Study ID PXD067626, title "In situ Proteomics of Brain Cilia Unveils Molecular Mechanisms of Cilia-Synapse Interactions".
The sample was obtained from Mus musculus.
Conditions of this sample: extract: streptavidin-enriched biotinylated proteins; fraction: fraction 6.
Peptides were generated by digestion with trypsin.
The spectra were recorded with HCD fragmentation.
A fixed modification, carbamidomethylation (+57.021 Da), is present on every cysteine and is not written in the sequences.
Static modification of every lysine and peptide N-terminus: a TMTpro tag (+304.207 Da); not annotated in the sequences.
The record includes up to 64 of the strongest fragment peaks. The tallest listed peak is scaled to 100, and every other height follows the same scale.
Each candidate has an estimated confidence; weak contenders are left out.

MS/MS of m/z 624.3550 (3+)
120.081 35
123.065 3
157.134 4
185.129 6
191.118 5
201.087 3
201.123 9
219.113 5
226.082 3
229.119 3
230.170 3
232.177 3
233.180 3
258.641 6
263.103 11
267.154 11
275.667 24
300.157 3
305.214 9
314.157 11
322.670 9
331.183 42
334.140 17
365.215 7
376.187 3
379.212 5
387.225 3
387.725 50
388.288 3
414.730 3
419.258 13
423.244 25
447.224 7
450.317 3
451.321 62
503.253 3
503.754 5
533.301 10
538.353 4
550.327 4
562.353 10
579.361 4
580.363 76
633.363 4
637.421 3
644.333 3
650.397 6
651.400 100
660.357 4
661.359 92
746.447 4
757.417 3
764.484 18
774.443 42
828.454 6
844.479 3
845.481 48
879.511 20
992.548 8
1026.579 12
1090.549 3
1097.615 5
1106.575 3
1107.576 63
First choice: NNQLAFDIAEK
P(correct): 0.99
Competing matches: none found
Mods: only the fixed ones | Theoretical neutral mass: 1870.0446 Da | Intensity explained: 74% | Species: Mus musculus | Observed mass: 1870.043 Da | Stretches of unproven order: none
Labelled peaks:
120.081 35 imm F
123.065 3 unassigned
157.134 4 int(LA-CO)
185.129 6 int(LA)
191.118 5 int(AF-CO)
201.087 3 int(AE)
201.123 9 int(DI-CO)
219.113 5 int(AF)
226.082 3 unassigned
229.119 3 int(DI)
230.170 3 unassigned
232.177 3 unassigned
233.180 3 unassigned
258.641 6 unassigned
263.103 11 int(FD)
267.154 11 unassigned
275.667 24 unassigned
300.157 3 int(DIA)
305.214 9 intact tag
314.157 11 unassigned
322.670 9 unassigned
331.183 42 unassigned
334.140 17 int(AFD)
365.215 7 unassigned
376.187 3 int(FDI)
379.212 5 unassigned
387.225 3 unassigned
387.725 50 unassigned
388.288 3 unassigned
414.730 3 unassigned
419.258 13 b1
423.244 25 unassigned
447.224 7 int(LAFD)
450.317 3 unassigned
451.321 62 y1
503.253 3 unassigned
503.754 5 unassigned
533.301 10 b2
538.353 4 unassigned
550.327 4 unassigned
562.353 10 y2-H2O
579.361 4 unassigned
580.363 76 y2
633.363 4 a3
637.421 3 unassigned
644.333 3 b3-NH3
650.397 6 unassigned
651.400 100 y3
660.357 4 unassigned
661.359 92 b3
746.447 4 a4
757.417 3 b4-NH3
764.484 18 y4
774.443 42 b4
828.454 6 b5-NH3
844.479 3 unassigned
845.481 48 b5
879.511 20 y5
992.548 8 b6
1026.579 12 y6
1090.549 3 b7-NH3
1097.615 5 y7
1106.575 3 unassigned
1107.576 63 b7